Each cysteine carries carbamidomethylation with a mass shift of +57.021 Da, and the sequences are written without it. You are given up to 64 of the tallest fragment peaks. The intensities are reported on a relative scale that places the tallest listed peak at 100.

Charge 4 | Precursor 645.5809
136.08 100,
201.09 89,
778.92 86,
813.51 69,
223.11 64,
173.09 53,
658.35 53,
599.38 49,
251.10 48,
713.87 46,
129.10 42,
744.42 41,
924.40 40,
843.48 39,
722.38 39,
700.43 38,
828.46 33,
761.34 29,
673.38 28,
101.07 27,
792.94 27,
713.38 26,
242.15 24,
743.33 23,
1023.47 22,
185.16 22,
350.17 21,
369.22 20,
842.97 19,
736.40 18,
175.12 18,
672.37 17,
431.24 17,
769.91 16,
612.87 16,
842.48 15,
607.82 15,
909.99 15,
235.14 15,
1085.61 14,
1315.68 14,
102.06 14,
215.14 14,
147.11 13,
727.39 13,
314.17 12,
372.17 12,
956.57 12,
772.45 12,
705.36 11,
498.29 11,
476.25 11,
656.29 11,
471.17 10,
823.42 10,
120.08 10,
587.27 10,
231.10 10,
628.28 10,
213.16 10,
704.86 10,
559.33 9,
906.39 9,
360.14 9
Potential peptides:
#1 KQGGSQ[Deamidated]SSYVLQTEELVANKQQR [50%]
#2 KQ[Deamidated]GGSQSSYVLQTEELVANKQQR [50%]
Positional isomers that this scan does not fully resolve.
Species: Homo sapiens
Marked peaks for the first candidate: 175.12 y1; 431.24 y3; 559.33 y4; 673.38 y5; 744.42 y6; 843.48 y7; 956.57 y8; 1085.61 y9; 607.82 y10(2+); 1315.68 y11; 658.35 y11(2+); 722.38 y12(2+); 778.92 y13(2+); 828.46 y14(2+); 909.99 y15(2+); 587.27 b6; 761.34 b8; 924.40 b9; 1023.47 b10; 727.39 y6-17; 713.38 y12-18(2+); 713.87 y12-17(2+); 769.91 y13-18(2+); 120.08 b2-18(2+); 656.29 b7-18; 743.33 b8-18; 372.17 b8-18(2+); 906.39 b9-18; 185.16 internal VL-28; 213.16 internal VL; 223.11 internal SY-28; 231.10 internal TE; 242.15 internal LQ; 251.10 internal SY; 350.17 internal SYV; 360.14 internal TEE; 101.07 immonium Q; 102.06 immonium E; 136.08 immonium Y

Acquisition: The analysed material came from Homo sapiens. Recorded for this sample: material: ejaculated spermatozoa. Enzymatic digestion was performed using trypsin. The peptide ions were fragmented by HCD.